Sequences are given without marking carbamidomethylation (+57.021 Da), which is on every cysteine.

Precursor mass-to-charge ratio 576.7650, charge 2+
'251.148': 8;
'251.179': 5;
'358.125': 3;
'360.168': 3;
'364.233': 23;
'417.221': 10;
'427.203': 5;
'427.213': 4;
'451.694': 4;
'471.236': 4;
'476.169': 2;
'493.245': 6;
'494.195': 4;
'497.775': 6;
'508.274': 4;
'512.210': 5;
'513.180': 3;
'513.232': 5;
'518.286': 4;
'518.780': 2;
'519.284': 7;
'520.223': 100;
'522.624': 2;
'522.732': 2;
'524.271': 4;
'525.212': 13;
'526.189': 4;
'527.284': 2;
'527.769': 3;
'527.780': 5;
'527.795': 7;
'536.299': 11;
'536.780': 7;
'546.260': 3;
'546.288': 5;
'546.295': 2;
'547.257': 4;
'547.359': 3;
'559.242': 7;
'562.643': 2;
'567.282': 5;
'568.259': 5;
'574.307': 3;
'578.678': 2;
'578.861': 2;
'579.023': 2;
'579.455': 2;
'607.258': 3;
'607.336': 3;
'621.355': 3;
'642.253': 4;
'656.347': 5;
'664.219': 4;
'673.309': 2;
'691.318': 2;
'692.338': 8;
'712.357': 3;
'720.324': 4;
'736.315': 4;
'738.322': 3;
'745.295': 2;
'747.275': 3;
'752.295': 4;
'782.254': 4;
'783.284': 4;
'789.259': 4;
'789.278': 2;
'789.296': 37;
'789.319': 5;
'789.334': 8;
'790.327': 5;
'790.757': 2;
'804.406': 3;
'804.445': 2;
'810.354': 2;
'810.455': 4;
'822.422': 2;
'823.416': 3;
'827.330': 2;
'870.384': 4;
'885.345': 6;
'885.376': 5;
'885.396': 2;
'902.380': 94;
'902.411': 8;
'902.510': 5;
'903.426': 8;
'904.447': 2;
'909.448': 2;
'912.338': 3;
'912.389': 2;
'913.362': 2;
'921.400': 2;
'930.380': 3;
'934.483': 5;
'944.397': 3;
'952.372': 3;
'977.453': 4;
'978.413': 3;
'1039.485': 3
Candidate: LHLY[Phospho]EQGGR - 0.99
Precursor mass error: +2.6 ppm; Explained intensity: 48%; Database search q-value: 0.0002; Source protein: Ubinuclein-1 (UBN1, Q9NPG3); Residues: 432-440; Protein's organism: Homo sapiens; Order not fixed by the main ion series: Q6-G7
Peak identities:
mz,ion
251.148,b2
364.233,b3
417.221,y4
451.694,y7²⁺
520.223,y8²⁺
527.780,p-H3PO4²⁺
546.260,y5
568.259,p-NH3²⁺
607.258,b4
736.315,b5
789.296,y6
885.345,y7-NH3
902.380,y7
921.400,b7
978.413,b8

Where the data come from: Sample from Homo sapiens. Conditions of this sample: strain: HEK293T; material: cell lysate; extract: TiO2 phosphopeptide enrichment. For digestion, trypsin was used.